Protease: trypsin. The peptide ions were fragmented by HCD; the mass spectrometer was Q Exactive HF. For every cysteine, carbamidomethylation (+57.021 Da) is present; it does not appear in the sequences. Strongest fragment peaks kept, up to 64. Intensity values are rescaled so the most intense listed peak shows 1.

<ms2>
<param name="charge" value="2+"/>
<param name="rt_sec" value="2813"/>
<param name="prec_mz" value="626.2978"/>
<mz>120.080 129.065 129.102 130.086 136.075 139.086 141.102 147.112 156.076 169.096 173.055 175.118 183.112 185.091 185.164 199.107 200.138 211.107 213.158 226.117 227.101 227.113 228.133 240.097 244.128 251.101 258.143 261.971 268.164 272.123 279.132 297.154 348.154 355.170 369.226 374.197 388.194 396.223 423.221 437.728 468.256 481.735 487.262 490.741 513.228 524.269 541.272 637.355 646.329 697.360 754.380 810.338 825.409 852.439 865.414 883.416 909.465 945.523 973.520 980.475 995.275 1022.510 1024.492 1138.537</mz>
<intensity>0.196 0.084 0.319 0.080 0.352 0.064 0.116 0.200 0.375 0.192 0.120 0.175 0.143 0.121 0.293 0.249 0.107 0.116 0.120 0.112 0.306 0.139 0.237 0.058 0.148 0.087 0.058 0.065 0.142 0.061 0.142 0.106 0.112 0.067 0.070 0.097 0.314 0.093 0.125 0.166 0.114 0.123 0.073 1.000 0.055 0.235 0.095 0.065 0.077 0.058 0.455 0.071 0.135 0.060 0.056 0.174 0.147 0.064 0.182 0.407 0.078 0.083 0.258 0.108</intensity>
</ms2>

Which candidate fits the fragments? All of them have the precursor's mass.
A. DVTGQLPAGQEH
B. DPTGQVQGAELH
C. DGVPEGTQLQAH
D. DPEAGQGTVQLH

C, sequence DGVPEGTQLQAH. The b and y ion matches total 1 for A, 1 for B, 11 for C and 1 for D.

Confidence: 99%
Peak assignments: 156.076 -> y1, 227.113 -> y2, 355.170 -> y3, 468.256 -> y4, 697.360 -> y6, 754.380 -> y7, 883.416 -> y8, 980.475 -> y9, 490.741 -> y9 2+, 173.055 -> b2, 272.123 -> b3, 865.414 -> y8-H2O, 481.735 -> y9-H2O 2+, 244.128 -> a3, 513.228 -> PEGTQ internal